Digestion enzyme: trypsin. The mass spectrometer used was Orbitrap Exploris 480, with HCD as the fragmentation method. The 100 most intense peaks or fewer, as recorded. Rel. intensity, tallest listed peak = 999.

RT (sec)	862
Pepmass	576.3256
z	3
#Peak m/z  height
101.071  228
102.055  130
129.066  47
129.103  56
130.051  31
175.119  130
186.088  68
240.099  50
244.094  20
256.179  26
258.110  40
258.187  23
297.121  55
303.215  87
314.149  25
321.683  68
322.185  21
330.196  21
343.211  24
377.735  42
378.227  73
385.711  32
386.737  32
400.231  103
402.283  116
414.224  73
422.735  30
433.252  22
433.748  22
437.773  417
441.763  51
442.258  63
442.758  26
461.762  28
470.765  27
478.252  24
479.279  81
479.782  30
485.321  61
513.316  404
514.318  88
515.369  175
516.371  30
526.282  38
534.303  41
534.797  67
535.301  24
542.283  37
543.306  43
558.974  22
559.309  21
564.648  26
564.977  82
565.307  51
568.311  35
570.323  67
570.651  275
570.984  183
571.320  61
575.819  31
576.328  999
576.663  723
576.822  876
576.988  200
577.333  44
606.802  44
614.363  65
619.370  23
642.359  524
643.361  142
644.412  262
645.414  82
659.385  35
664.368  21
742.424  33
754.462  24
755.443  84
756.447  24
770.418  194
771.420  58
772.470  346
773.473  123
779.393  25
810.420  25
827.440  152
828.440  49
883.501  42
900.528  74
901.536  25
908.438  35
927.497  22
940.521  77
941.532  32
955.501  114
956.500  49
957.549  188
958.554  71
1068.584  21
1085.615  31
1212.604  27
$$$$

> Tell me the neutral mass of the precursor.
Multiplying (m/z − 1.00728) by 3 gives a neutral mass of 1725.955 Da.

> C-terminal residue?
R, that is, arginine.

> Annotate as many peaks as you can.
101.071 → Q immonium
102.055 → E immonium
175.119 → y1
186.088 → int. QG
240.099 → int. EQ-H2O
256.179 → b2
258.110 → int. EQ
258.187 → y4²⁺
303.215 → y2
314.149 → int. QGQ
321.683 → b6²⁺
322.185 → b6²⁺ M+1
343.211 → b3
377.735 → y6-H2O²⁺
378.227 → y6-NH3²⁺
385.711 → b7²⁺
386.737 → y6²⁺
400.231 → b4
402.283 → y3
414.224 → b8²⁺
441.763 → y7-H2O²⁺
442.258 → y7-NH3²⁺
442.758 → y7-NH3²⁺ M+1
470.765 → y8-NH3²⁺
478.252 → b9²⁺
479.279 → y8²⁺
479.782 → y8²⁺ M+1
485.321 → a5
513.316 → b5
514.318 → b5 M+1
515.369 → y4
516.371 → y4 M+1
534.303 → y9-H2O²⁺
534.797 → y9-NH3²⁺
535.301 → y9-NH3²⁺ M+1
542.283 → b10²⁺
543.306 → y9²⁺
570.323 → prec-H2O³⁺
570.651 → prec-NH3³⁺
570.984 → prec-NH3³⁺ M+1
571.320 → prec-NH3³⁺ M+2
576.328 → prec³⁺
576.663 → prec³⁺ M+1
606.802 → b11²⁺
614.363 → a6
642.359 → b6
643.361 → b6 M+1
644.412 → y5
645.414 → y5 M+1
664.368 → y11²⁺
742.424 → a7
754.462 → y6-H2O
755.443 → y6-NH3
756.447 → y6-NH3 M+1
770.418 → b7
771.420 → b7 M+1
772.470 → y6
773.473 → y6 M+1
810.420 → b8-NH3
827.440 → b8
828.440 → b8 M+1
883.501 → y7-NH3
900.528 → y7
901.536 → y7 M+1
927.497 → a9
940.521 → y8-NH3
941.532 → y8-NH3 M+1
955.501 → b9
956.500 → b9 M+1
957.549 → y8
958.554 → y8 M+1
1068.584 → y9-NH3
1085.615 → y9
1212.604 → b11

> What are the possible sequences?
RVSGLEQGQQELVKR
Confidence: 99%

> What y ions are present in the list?
y1, y2, y3, y4, y5, y6, y7, y8, y9 and y11.

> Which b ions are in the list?
b2, b3, b4, b5, b6, b7, b8, b9, b10 and b11.

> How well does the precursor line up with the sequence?
+3.7 ppm, based on a calculated m/z of 576.3235.